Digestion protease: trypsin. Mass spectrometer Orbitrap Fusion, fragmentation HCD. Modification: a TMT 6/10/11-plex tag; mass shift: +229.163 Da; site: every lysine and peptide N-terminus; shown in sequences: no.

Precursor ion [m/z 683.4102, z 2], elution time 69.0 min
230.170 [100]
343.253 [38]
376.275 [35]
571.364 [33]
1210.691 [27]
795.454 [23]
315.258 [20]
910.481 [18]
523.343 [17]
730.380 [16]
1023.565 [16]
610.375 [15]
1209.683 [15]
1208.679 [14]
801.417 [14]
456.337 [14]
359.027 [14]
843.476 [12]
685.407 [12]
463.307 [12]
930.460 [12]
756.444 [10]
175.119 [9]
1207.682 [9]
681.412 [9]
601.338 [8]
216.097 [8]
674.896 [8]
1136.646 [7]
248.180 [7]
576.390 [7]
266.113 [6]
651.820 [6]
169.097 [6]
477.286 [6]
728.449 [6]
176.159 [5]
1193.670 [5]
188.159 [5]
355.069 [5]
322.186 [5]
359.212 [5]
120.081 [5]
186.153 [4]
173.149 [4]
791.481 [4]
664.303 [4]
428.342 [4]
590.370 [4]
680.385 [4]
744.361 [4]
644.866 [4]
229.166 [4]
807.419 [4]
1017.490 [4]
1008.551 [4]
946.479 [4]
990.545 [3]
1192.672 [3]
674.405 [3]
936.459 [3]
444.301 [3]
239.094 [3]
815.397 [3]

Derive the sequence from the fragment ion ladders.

The neutral mass calculated from the precursor m/z 683.4102 and charge 2+ is 1364.806 Da.

Stepping through the y ions from the C-terminus, beginning from water plus a proton (19.018):
y1 376.275: +357.257 = K(+229.16)
y2 523.343: +147.068 = F
y3 610.375: +87.032 = S
y4 681.412: +71.037 = A
y5 795.454: +114.042 = N
y6 910.481: +115.027 = D
y7 1023.565: +113.084 = L/I
From the last y ion to the intact peptide (MH+): 342.25 = L/I with the terminal +229.16

b series from the N-terminal end, starting value H+ (1.007):
b1 343.253: +342.246 = L/I with the terminal +229.16
b2 456.337: +113.084 = L/I
b3 571.364: +115.027 = D
b4 685.407: +114.043 = N
b5 756.444: +71.037 = A
b6 843.476: +87.032 = S
b7 990.545: +147.069 = F
Delta (MH+ - H2O - last b): 357.26 = K(+229.16)

Sequence matched: LIDNASFK (theoretical mass 1364.807 Da). Telling L from I takes more than these masses.

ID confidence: almost certain, 99%
Peak annotations:
120.081 Imm-F
230.170 intact tag
315.258 a1
343.253 b1
376.275 y1
428.342 a2
456.337 b2
523.343 y2
571.364 b3
610.375 y3
674.405 precursor-18(2+)
674.896 precursor-17(2+)
681.412 y4
685.407 b4
728.449 a5
756.444 b5
795.454 y5
843.476 b6
910.481 y6
990.545 b7
1023.565 y7